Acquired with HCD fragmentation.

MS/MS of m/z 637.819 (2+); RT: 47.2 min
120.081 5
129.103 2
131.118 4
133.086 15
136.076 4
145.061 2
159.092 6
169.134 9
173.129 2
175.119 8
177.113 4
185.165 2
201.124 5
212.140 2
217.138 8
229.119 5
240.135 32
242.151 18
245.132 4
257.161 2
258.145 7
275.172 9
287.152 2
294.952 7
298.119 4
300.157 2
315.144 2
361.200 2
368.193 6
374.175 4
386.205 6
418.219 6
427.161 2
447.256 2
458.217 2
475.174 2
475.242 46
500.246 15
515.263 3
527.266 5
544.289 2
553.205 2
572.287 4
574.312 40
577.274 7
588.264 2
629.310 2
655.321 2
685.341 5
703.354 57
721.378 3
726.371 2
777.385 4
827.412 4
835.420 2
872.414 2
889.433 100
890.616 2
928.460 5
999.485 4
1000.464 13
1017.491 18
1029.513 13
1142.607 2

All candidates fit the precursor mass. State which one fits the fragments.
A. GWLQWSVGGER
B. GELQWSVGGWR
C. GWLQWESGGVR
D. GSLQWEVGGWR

Answer: D, GSLQWEVGGWR. Matches among the b and y ions: 1 for A, 6 for B, 1 for C and 12 for D.

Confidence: firm, 99%
Peak annotations: 889.43 is y_7 | 703.35 is y_6 | 475.24 is y_4 | 574.31 is y_5 | 240.14 is b_3-H2O | 1017.49 is y_8 | 242.15 is internal-LQ | 500.25 is y_8-H2O²⁺ | 1000.46 is y_8-NH3 | 175.12 is y_1 | 258.15 is b_3 | 159.09 is imm. W | 386.21 is b_4 | 368.19 is b_4-H2O | 418.22 is y_3 | 229.12 is internal-EV | 201.12 is internal-SL | 685.34 is y_6-H2O | 572.29 is b_5 | 999.49 is y_8-H2O | 515.26 is internal-SLQW | 629.31 is parent-NH3²⁺ | 872.41 is y_7-NH3 | 173.13 is internal-SL-CO | 361.20 is y_2 | 145.06 is b_2 | 287.15 is internal-QW-CO | 315.14 is internal-QW | 544.29 is a_5 | 458.22 is y_4-NH3